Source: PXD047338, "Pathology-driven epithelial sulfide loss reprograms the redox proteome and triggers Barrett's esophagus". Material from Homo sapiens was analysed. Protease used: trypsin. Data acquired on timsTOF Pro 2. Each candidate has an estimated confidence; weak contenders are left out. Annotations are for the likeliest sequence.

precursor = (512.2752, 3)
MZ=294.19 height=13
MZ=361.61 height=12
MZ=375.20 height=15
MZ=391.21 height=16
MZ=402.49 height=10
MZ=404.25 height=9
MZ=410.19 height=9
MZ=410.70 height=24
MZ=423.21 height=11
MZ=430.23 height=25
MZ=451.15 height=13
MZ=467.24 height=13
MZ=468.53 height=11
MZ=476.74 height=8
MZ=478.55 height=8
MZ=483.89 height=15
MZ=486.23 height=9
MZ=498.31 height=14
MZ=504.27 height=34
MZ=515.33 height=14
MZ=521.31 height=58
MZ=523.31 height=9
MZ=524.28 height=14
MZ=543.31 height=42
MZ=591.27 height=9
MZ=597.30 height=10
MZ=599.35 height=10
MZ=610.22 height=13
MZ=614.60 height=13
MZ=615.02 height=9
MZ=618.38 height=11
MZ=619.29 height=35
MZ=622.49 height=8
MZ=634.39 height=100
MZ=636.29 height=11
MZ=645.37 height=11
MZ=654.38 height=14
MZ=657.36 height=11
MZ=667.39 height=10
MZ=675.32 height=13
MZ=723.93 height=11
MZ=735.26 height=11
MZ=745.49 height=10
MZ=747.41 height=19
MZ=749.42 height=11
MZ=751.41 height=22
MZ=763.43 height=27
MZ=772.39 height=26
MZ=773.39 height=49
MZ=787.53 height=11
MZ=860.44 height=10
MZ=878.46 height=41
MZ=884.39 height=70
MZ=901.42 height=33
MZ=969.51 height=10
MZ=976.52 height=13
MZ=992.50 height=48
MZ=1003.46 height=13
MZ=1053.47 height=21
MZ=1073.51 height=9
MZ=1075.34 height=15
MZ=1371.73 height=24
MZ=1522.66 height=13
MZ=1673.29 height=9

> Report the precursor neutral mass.
A neutral mass of 1533.804 Da follows from (m/z − 1.00728) × 3.

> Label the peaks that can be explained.
375.20: int(INF)
430.23: b4
504.27: y4-17
521.31: y4
543.31: b5
634.39: y5
657.36: b6
763.43: y6
772.39: b7
860.44: y7-18
878.46: y7
884.39: b8-17
901.42: b8
992.50: y8

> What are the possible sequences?
1. KVDSLNDEINFLK (secure, 99%)

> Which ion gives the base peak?
mz=634.39; ion=y5; description=the last 5 residues (INFLK), charge 1+

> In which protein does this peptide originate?
Keratin, type II cytoskeletal 4 (KRT4, P19013), residues 261 to 273.

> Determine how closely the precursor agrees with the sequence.
The computed m/z is 512.2752; the error is therefore -0.1 ppm.

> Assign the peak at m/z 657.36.
m/z 657.36 represents b6, namely the first 6 residues (KVDSLN), charge 1+.